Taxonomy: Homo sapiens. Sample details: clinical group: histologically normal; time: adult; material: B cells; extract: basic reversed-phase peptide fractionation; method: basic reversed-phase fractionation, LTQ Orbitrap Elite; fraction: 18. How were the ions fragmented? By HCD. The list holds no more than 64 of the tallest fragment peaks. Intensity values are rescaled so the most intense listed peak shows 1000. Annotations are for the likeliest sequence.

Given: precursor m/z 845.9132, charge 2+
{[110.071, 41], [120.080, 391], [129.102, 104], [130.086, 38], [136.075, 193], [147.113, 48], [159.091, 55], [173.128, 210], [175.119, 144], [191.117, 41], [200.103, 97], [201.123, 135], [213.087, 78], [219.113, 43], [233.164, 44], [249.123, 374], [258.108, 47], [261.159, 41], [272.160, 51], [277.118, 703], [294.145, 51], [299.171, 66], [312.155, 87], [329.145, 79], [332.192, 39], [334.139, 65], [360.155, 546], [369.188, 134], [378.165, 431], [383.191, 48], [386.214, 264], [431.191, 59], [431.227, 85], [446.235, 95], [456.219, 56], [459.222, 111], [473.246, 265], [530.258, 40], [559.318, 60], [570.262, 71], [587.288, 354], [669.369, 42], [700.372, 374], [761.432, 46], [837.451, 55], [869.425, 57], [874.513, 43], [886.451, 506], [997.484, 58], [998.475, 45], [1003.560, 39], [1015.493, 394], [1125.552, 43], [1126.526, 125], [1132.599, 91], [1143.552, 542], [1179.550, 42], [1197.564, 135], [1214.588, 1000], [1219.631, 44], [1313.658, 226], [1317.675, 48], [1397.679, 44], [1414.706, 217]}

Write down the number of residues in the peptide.
Residue count: 14.

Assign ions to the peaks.
| m/z | ion |
|---|---|
| 1214.588 | y10 |
| 277.118 | b2 |
| 360.155 | b3-H2O |
| 1143.552 | y9 |
| 886.451 | y7 |
| 378.165 | b3 |
| 1015.493 | y8 |
| 120.080 | imm. F |
| 249.123 | a2 |
| 700.372 | y6 |
| 587.288 | y5 |
| 473.246 | y4 |
| 386.214 | y3 |
| 1313.658 | y11 |
| 1414.706 | y12 |
| 173.128 | int(TV-CO) |
| 175.119 | y1 |
| 1197.564 | y10-NH3 |
| 201.123 | int(TV) |
| 369.188 | y3-NH3 |
| 1126.526 | y9-NH3 |
| 459.222 | b4-H2O |
| 200.103 | int(AQ) |
| 329.145 | int(AQE) |
| 570.262 | y5-NH3 |
| 299.171 | int(VAQ) |
| 997.484 | y8-H2O |
| 869.425 | y7-NH3 |
| 456.219 | y4-NH3 |
| 159.091 | imm. W |
| 272.160 | int(TVA) |
| 258.108 | int(QE) |
| 998.475 | y8-NH3 |
| 1397.679 | y12-NH3 |
| 530.258 | b5-H2O |

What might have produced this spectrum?
FETVAQEWLNSPNR (confidence 99%)

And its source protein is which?
Probable helicase senataxin (SETX, Q7Z333), residues 1756 to 1769.